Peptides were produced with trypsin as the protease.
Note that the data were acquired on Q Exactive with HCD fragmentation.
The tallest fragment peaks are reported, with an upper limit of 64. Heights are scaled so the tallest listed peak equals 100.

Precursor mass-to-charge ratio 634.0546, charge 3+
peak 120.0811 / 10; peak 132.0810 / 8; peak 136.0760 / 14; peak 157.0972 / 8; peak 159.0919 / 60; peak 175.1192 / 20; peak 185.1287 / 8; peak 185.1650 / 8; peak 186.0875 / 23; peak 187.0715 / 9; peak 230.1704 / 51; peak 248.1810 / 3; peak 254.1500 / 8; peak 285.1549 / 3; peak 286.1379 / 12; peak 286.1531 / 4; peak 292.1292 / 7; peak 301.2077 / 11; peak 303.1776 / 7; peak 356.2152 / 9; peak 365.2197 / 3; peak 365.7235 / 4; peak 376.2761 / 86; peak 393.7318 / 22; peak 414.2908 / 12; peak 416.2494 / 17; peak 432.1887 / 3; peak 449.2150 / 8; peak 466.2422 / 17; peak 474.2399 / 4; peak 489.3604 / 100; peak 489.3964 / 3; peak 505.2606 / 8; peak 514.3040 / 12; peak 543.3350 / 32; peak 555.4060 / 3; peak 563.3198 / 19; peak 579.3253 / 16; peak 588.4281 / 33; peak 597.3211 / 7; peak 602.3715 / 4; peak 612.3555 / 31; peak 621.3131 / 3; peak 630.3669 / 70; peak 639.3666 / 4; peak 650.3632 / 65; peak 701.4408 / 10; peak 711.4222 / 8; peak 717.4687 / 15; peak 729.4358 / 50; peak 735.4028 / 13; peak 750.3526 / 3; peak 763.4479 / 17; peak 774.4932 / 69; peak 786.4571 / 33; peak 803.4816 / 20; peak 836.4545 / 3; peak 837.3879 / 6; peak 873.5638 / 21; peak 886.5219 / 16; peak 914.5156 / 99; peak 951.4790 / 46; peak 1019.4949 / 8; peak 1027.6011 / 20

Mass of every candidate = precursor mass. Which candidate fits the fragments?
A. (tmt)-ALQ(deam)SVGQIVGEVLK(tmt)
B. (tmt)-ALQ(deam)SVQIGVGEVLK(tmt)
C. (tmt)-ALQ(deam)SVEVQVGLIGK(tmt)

A. The b and y ion matches total 14 for A, 12 for B and 6 for C.

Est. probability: 99%
Fragment assignments: {"157.0972": "internal-VG", "186.0875": "internal-GQ", "187.0715": "internal-GE", "230.1704": "tag ion", "285.1549": "internal-VGQ", "286.1379": "internal-VGE", "301.2077": "b1", "376.2761": "y1", "414.2908": "b2", "489.3604": "y2", "543.3350": "b3", "588.4281": "y3", "602.3715": "a4", "612.3555": "b4-H2O", "630.3669": "b4", "701.4408": "a5", "711.4222": "b5-H2O", "717.4687": "y4", "729.4358": "b5", "774.4932": "y5", "786.4571": "b6", "873.5638": "y6", "886.5219": "a7", "914.5156": "b7", "1027.6011": "b8"}